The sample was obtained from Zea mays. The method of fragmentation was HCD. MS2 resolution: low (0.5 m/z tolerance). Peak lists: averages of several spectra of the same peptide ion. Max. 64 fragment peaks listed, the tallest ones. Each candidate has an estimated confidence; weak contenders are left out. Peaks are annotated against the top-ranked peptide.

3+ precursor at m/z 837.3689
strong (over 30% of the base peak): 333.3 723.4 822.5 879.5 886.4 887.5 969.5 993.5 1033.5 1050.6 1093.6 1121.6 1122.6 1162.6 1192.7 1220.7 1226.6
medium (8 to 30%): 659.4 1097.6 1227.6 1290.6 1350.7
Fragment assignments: 1121.6 b10 | 886.4 y7 | 723.4 y6 | 1220.7 b11 | 1033.5 y8 | 1122.6 b10 iso1 | 879.5 b7 | 887.5 y7 iso1 | 333.3 y3 | 1050.6 b9 | 993.5 b8 | 1290.6 y10
Ranking:
1) EYRDTTLNGAVEQM[Oxidation]YNEM[Oxidation]ASR 90%
PTMs: oxidation on M14 and oxidation on M18; Residues whose order the peaks leave open: E1-L7, E12-Q13, N16-M18, A19-R21